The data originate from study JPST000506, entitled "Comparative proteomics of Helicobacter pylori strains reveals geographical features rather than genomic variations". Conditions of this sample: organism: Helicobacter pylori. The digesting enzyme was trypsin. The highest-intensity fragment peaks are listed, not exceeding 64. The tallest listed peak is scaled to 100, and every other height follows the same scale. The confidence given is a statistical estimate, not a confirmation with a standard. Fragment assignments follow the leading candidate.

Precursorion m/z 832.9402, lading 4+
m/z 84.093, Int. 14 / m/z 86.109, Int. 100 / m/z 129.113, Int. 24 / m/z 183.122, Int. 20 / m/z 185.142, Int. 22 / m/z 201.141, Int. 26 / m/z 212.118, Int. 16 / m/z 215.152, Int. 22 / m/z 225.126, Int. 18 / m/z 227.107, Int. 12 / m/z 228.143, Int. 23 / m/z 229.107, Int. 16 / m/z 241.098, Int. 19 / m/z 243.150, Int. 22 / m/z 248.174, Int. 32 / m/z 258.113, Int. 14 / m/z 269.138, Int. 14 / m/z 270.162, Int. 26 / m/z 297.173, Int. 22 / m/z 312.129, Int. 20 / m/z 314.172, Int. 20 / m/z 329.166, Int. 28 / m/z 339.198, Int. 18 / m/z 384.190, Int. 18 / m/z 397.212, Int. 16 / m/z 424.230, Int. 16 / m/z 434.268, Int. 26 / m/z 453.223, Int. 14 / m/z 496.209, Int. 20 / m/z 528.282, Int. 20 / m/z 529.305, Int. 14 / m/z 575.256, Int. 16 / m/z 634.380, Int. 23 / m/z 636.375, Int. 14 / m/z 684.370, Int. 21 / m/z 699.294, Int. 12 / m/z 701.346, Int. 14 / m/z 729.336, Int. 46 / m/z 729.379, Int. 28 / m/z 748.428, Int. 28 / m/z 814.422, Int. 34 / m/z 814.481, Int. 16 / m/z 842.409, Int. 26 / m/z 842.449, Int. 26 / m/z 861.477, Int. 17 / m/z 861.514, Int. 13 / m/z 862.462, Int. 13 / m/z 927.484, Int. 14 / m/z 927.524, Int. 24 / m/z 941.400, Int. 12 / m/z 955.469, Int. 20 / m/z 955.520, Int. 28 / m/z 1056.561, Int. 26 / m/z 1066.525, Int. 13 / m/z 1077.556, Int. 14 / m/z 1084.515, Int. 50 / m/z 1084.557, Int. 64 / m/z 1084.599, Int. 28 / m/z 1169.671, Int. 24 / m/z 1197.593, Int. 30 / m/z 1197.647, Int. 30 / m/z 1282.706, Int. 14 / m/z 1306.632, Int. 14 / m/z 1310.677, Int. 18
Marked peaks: 129.113 -> immonium R; 314.172 -> EAL internal; 434.268 -> y4; 528.282 -> b4; 634.380 -> y6; 701.346 -> y13-H2O++; 729.336 -> b6; 748.428 -> y7; 842.449 -> b7; 861.514 -> y8; 927.524 -> a8; 955.520 -> b8; 1056.561 -> a9; 1066.525 -> y20++; 1077.556 -> y10; 1084.557 -> b9; 1197.647 -> b10; 1282.706 -> b23-NH3++; 1306.632 -> y12
What it could be:
#1 ERLESNLLELLQEALASLNDSELNSLSVTK: 90%
Mods: none
Theoretical neutral mass: 3327.7409 Da
Precursor mass error: -2.8 ppm
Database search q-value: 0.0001
From protein: Ribosome-binding factor A (rbfA, O25688)
Location: 6-35